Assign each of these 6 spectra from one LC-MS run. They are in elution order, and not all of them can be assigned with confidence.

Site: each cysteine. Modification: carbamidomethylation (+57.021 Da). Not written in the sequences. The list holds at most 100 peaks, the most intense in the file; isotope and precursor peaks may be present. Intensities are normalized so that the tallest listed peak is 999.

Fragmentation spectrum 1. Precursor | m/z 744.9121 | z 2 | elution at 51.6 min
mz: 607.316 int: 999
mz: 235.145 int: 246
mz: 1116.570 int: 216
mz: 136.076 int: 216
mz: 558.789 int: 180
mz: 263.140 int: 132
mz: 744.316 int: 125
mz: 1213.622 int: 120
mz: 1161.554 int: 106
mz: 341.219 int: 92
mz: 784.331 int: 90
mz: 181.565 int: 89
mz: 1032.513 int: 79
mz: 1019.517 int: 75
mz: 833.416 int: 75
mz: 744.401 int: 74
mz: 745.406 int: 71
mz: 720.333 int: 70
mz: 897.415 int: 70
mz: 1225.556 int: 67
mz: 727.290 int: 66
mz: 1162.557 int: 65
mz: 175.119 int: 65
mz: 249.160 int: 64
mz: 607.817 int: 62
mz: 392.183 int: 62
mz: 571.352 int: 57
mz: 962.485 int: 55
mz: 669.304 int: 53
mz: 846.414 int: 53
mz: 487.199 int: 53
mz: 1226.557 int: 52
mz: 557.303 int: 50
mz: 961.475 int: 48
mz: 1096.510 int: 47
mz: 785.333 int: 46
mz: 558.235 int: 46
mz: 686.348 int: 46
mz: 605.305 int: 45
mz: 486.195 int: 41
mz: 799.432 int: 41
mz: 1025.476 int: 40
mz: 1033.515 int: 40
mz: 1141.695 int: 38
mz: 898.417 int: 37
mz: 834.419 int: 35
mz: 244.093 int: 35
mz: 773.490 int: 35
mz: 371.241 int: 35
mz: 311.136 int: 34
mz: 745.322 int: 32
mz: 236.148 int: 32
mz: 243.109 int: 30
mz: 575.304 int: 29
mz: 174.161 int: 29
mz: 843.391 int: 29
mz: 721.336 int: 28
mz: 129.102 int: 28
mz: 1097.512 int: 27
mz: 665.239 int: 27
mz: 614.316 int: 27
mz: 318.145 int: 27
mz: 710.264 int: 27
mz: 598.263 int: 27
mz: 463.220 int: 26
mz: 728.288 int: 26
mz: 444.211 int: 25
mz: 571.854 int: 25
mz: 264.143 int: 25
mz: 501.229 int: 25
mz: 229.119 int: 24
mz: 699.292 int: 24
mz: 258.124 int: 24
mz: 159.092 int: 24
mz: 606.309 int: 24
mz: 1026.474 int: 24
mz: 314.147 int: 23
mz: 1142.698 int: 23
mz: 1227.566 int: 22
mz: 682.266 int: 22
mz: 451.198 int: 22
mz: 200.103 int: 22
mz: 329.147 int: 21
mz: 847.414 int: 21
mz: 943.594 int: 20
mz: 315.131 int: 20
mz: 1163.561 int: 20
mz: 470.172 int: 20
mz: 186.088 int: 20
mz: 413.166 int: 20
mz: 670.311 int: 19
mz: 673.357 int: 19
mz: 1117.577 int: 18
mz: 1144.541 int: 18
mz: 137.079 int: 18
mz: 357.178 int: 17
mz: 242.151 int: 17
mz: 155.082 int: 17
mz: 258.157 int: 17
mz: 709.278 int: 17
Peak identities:
ion	m/z
y1	175.119
y6	773.490
y7	943.594
y9	1141.695
y9++	571.352
y3-H2O	371.241
y9++ M+1	571.854
y9 M+1	1142.698
Proposed sequence: MTDPTK(ac)TK(ac)LTLR
P(correct): 0.40

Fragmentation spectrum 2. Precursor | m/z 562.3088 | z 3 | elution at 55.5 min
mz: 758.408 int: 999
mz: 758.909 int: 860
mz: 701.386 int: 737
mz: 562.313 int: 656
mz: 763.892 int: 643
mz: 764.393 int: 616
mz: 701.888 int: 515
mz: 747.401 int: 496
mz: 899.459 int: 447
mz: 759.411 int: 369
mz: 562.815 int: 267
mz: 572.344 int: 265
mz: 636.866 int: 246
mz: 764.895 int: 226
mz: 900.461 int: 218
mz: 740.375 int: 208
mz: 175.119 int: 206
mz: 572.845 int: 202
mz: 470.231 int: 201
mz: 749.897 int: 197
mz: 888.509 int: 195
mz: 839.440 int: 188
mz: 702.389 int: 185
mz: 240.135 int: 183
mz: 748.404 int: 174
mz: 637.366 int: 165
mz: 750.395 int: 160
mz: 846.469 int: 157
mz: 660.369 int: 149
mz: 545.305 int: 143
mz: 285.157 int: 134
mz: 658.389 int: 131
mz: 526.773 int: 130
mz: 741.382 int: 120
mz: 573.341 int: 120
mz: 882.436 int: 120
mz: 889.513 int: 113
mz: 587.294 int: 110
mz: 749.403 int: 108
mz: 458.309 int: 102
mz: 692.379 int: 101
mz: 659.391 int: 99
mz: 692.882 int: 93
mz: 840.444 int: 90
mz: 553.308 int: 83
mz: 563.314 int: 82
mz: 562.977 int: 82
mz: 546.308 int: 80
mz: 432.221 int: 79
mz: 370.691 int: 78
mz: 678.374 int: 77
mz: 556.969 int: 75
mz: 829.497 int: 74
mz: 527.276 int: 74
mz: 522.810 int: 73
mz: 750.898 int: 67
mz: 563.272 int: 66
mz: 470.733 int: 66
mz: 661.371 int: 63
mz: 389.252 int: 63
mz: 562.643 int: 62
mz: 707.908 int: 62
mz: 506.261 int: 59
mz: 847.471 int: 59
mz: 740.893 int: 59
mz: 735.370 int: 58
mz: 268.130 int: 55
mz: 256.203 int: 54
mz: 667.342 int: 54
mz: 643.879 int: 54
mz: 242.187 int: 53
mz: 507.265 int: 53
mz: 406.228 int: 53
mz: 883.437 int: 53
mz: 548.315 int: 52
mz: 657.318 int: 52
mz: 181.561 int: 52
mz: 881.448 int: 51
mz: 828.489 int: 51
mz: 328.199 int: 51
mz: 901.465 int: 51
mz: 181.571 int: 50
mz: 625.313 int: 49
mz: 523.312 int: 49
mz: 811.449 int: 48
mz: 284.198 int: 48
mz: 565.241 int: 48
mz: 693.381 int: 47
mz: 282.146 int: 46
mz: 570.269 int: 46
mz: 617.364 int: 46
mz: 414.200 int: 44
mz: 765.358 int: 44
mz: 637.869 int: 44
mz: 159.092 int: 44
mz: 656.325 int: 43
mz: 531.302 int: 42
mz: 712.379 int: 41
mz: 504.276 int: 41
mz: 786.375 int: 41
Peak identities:
ion	m/z
y1	175.119
y3	458.309
y5	660.369
y6	747.401
y7	846.469
b5	570.269
b6	740.375
b6++	370.691
b7	839.440
y2-NH3	328.199
a6	712.379
a7	811.449
y5 M+1	661.371
b6 M+1	741.382
y6 M+1	748.404
y6 M+2	749.403
b7 M+1	840.444
y7 M+1	847.471
Proposed sequence: GIHFDK(ac)VVSSDLK(ac)R
P(correct): 0.90

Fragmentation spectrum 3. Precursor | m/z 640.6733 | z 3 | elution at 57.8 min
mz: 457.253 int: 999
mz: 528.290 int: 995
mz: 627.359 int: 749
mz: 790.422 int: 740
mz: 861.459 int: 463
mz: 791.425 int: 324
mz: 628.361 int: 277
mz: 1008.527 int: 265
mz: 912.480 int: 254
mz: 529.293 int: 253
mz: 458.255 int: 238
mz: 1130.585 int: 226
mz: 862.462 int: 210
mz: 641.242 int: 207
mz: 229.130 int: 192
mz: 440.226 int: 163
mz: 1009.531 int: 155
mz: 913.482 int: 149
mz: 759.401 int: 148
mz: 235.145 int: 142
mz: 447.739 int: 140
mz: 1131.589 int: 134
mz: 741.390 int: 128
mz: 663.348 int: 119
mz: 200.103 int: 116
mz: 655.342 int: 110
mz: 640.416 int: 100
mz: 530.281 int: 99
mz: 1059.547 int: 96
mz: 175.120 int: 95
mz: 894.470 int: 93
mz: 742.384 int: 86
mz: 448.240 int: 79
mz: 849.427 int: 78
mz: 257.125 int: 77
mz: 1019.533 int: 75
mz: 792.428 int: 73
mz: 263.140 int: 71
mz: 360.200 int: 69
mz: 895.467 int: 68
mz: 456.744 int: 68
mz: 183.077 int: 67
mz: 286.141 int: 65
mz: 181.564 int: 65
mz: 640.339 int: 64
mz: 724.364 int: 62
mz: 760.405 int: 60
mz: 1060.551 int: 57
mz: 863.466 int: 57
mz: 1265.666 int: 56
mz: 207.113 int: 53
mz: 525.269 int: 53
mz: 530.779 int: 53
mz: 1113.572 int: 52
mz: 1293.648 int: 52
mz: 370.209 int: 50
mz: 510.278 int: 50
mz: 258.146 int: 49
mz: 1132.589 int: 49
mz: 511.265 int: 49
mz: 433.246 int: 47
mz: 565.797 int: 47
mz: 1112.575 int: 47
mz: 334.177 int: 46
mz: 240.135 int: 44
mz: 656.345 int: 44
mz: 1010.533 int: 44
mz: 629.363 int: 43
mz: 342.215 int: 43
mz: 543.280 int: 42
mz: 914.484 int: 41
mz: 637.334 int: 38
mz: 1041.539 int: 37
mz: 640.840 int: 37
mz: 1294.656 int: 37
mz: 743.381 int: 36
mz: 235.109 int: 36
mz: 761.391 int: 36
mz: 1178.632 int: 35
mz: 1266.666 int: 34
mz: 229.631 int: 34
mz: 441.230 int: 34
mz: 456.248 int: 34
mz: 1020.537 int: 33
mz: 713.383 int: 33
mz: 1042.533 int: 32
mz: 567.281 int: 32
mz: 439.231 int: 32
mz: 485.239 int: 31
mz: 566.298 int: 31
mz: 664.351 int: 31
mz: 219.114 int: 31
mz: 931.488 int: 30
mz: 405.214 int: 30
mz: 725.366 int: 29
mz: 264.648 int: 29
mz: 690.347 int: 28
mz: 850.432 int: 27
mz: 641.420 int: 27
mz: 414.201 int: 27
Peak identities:
ion	m/z
y1	175.120
y3	360.200
y4	457.253
y4++	229.130
y5	528.290
y5++	264.648
y6	627.359
y7	790.422
y8	861.459
y9	1008.527
y10	1178.632
y11	1265.666
b2	200.103
b3	257.125
b4	370.209
b5	485.239
b6	655.342
b8	912.480
b8++	456.744
b9	1059.547
b9++	530.281
b10	1130.585
b10++	565.797
b11	1293.648
y4-NH3	440.226
y5-NH3	511.265
b2-NH3	183.077
b6-H2O	637.334
b7-H2O	724.364
b8-H2O	894.470
b8-H2O++	447.739
b9-H2O	1041.539
b10-H2O	1112.575
a4	342.215
int AY-CO	207.113
int FA	219.114
int AY	235.109
int YV-CO	235.145
int K(ac)S-H2O	240.135
int K(ac)S	258.146
int YV	263.140
int DK(ac)	286.141
int AYV	334.177
int SK(ac)F	405.214
int QGID	414.201
int GIDK(ac)	456.248
int DK(ac)SK(ac)	543.280
y4++ M+1	229.631
y4-NH3 M+1	441.230
b8-H2O++ M+1	448.240
y4 M+1	458.255
y5 M+1	529.293
b9++ M+1	530.779
b10++ M+1	566.298
y6 M+1	628.361
y6 M+2	629.363
b6 M+1	656.345
b7-H2O M+1	725.366
y7 M+1	791.425
y7 M+2	792.428
y8 M+1	862.462
y8 M+2	863.466
b8-H2O M+1	895.467
b8 M+1	913.482
b8 M+2	914.484
y9 M+1	1009.531
y9 M+2	1010.533
b9-H2O M+1	1042.533
b9 M+1	1060.551
b10-H2O M+1	1113.572
b10 M+1	1131.589
b10 M+2	1132.589
y11 M+1	1266.666
b11 M+1	1294.656
Proposed sequence: AQGIDK(ac)SK(ac)FAYVAPGQR
P(correct): 0.90

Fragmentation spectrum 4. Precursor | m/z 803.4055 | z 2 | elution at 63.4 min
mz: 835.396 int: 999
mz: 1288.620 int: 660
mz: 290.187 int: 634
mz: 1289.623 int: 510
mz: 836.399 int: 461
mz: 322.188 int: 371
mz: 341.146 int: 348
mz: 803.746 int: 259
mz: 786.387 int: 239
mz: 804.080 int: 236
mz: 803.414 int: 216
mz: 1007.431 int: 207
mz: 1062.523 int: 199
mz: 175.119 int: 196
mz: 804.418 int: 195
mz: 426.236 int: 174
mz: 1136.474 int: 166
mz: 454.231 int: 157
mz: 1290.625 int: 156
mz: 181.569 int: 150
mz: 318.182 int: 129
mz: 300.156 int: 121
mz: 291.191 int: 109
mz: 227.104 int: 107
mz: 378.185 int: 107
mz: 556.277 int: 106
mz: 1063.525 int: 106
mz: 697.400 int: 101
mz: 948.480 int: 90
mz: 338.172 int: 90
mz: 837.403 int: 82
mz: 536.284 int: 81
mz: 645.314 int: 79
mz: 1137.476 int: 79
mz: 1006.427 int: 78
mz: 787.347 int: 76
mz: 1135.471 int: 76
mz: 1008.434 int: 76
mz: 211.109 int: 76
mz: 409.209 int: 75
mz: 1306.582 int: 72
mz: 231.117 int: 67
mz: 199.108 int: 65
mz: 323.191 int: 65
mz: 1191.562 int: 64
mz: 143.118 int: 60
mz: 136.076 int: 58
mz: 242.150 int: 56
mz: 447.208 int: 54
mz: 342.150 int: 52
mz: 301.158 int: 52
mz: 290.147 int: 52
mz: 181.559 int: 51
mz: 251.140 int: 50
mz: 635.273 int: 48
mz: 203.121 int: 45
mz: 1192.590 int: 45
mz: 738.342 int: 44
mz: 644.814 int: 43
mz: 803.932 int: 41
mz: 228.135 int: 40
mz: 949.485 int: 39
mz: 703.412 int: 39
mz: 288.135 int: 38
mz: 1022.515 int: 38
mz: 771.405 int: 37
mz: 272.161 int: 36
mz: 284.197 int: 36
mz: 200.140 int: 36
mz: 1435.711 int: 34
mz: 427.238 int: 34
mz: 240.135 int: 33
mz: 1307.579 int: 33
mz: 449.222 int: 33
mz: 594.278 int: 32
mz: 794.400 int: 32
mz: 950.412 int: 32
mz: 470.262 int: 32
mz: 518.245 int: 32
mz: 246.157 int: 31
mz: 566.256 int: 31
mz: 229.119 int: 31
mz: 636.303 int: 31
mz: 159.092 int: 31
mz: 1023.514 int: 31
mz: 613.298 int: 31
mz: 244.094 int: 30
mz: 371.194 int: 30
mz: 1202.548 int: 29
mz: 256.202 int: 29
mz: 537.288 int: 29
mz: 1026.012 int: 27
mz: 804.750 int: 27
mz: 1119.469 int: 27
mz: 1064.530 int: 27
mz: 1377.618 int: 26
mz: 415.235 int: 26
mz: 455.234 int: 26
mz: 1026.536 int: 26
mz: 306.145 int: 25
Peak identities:
ion	m/z
y1	175.119
y2	322.188
y4	536.284
y6	738.342
y7	835.396
y8	948.480
y9	1062.523
y10	1191.562
y11	1288.620
y11++	644.814
b2	318.182
b3	415.235
b6	771.405
y11-NH3++	636.303
a1	143.118
a2	290.187
prec-H2O++	794.400
int PE-CO	199.108
int NI-CO	200.140
int PE	227.104
int NI	228.135
int EN	244.094
int PEN	341.146
int PENI	454.231
a2 M+1	291.191
y2 M+1	323.191
int PEN M+1	342.150
int PENI M+1	455.234
y4 M+1	537.288
y7 M+1	836.399
y7 M+2	837.403
y8 M+1	949.485
y9 M+1	1063.525
y9 M+2	1064.530
y11 M+1	1289.623
y11 M+2	1290.625
Proposed sequence: K(ac)FPENIPSDVDFR
P(correct): 0.99

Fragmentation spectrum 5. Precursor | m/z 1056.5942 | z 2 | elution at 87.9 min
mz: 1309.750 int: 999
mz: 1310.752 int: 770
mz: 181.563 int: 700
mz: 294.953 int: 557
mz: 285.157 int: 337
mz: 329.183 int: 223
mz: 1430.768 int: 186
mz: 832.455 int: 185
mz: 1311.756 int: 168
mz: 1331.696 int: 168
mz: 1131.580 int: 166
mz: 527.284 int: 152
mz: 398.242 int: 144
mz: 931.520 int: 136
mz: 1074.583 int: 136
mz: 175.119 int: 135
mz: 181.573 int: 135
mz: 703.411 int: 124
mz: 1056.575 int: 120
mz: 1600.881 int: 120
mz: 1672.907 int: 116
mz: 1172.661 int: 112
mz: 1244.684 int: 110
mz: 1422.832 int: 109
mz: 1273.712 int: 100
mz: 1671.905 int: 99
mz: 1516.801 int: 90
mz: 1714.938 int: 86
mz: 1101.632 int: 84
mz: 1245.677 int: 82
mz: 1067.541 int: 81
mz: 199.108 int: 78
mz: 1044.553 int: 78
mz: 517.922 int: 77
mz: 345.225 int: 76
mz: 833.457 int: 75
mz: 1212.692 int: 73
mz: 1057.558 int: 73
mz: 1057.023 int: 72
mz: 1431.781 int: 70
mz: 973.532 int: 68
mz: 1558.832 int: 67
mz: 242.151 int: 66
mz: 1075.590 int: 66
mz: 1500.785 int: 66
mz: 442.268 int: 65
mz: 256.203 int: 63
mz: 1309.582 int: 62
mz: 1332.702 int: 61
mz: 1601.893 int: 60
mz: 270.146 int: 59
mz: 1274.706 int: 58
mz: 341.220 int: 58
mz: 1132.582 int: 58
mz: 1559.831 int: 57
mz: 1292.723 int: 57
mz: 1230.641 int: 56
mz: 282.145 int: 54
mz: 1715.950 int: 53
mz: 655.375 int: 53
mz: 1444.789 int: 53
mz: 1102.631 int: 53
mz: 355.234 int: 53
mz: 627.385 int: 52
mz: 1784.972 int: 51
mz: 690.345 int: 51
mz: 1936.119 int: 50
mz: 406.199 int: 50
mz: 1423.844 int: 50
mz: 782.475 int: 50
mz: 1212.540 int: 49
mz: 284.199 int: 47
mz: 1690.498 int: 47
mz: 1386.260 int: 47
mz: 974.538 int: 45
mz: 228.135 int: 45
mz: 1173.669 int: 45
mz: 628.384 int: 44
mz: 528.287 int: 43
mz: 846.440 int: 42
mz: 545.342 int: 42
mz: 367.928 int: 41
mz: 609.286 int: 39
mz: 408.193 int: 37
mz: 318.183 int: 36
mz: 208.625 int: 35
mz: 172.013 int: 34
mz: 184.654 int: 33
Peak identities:
ion	m/z
y1	175.119
y4	545.342
y10	1212.692
y11	1309.750
y11++	655.375
y12	1422.832
y14	1714.938
b2	285.157
b3	398.242
b4	527.284
b5	690.345
y11-NH3	1292.723
y12-NH3++	703.411
int LSQ	329.183
int LEY	406.199
int LSQL	442.268
b4 M+1	528.287
y11 M+1	1310.752
y11 M+2	1311.756
y12 M+1	1423.844
y14 M+1	1715.950
Proposed sequence: NK(ac)LEYIPPELSQLK(ac)SLR
P(correct): 0.90

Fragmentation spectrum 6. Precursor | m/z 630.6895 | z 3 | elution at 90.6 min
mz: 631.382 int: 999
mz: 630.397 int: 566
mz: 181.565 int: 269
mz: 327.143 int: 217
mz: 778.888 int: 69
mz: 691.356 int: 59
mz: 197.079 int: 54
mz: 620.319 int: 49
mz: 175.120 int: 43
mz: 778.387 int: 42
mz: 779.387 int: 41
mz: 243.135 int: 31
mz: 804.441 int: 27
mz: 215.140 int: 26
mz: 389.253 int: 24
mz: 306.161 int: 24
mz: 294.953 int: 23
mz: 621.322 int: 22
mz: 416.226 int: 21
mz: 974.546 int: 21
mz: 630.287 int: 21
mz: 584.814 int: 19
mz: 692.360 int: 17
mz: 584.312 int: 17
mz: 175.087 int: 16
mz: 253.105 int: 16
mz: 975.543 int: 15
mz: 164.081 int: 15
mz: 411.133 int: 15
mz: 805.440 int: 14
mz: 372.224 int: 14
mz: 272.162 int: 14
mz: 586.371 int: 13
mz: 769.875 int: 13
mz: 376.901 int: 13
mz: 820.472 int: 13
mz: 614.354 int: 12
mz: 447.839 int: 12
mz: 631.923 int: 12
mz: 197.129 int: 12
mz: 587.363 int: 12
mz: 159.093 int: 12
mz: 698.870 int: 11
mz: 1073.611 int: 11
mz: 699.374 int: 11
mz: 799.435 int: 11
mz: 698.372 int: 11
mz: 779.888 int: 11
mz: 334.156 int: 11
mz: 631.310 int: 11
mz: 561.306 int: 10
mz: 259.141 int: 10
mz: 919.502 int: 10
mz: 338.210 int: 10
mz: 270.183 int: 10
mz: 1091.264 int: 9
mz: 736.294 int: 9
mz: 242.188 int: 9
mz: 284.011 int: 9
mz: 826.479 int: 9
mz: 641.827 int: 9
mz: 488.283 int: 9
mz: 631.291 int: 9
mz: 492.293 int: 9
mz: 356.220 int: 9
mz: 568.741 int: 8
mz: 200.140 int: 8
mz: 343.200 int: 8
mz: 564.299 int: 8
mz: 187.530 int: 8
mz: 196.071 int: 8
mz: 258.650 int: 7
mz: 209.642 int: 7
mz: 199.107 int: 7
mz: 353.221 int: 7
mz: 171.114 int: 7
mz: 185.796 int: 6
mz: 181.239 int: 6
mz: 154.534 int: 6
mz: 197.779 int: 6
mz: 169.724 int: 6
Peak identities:
ion	m/z
y1	175.120
y4	416.226
y6	620.319
y7	691.356
y8	804.441
y9	974.546
y10	1073.611
b2	243.135
b3	356.220
b3-H2O	338.210
b7-H2O	799.435
a2	215.140
y6 M+1	621.322
y7 M+1	692.360
y8 M+1	805.440
y9 M+1	975.543
Proposed sequence: ELLSGFK(ac)VK(ac)LAGFGPSR
P(correct): 0.90

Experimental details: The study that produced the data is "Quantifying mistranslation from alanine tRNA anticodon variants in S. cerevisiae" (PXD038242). Sample origin: Saccharomyces cerevisiae. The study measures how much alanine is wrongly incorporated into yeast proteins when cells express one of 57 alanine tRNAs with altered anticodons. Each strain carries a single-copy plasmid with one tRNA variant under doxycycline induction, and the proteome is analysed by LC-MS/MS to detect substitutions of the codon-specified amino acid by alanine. The sample: material: cells; medium: medium lacking leucine and uracil. Peptides were generated by digestion with trypsin. Precursors were fragmented using HCD; instrument: Orbitrap Eclipse.